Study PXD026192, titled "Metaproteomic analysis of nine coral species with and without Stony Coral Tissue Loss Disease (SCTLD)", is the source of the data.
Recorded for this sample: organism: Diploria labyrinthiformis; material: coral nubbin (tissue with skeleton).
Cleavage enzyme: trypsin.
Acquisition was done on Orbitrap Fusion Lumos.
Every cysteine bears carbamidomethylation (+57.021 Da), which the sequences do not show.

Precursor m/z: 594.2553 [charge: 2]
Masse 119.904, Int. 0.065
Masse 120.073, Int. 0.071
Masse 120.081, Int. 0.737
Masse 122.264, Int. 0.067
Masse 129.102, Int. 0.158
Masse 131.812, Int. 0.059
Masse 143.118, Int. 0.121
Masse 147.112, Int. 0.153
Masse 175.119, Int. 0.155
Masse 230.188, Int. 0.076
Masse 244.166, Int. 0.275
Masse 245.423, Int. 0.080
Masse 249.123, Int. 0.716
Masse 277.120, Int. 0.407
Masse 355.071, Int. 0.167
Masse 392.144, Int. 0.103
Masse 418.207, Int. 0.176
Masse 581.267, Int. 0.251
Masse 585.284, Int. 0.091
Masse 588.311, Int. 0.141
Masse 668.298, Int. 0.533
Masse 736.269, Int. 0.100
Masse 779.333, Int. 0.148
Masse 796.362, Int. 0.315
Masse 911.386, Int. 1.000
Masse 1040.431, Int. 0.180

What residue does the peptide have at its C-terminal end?
Arginine, i.e. R.

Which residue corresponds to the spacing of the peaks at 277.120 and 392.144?
The residue mass of aspartate (D) is 115.027, which matches the gap of 115.024.

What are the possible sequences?
1) FEDQSYQDR: high, 99%

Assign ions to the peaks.
- y(1), 175.119
- y(3), 418.207
- y(4), 581.267
- y(5), 668.298
- y(6), 796.362
- y(7), 911.386
- y(8), 1040.431
- b(2), 277.120
- b(3), 392.144
- y(6)-NH3, 779.333
- a(2), 249.123
- Imm-F, 120.081

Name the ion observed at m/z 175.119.
Identity of m/z 175.119: y(1) - the last residue (R), charge 1+.

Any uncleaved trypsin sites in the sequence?
None.

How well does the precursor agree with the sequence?
With a calculated m/z of 594.2518, the error comes to +5.9 ppm.